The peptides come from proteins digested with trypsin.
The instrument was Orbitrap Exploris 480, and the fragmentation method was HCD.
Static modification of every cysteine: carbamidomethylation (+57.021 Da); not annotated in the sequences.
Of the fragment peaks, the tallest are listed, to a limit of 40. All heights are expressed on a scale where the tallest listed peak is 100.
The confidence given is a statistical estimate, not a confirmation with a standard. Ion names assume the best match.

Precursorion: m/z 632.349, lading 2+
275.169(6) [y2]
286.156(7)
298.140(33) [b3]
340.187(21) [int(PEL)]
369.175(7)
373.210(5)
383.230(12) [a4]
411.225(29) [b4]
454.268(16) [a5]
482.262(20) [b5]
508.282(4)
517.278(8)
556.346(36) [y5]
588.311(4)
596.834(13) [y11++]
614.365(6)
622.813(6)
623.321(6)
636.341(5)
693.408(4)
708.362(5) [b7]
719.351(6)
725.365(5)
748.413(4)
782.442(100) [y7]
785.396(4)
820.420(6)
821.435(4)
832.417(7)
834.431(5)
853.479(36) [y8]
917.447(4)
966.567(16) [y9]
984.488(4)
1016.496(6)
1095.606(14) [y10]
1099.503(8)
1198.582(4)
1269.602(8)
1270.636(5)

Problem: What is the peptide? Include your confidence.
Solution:
1) APELAPEPALQK (firm, 99%)

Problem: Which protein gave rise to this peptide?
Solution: Glucose-6-phosphate isomerase (pgi, Q1CX51), residues 74 to 85.

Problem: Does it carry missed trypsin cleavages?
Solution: No missed sites.

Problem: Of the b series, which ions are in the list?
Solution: b3, b4, b5 and b7.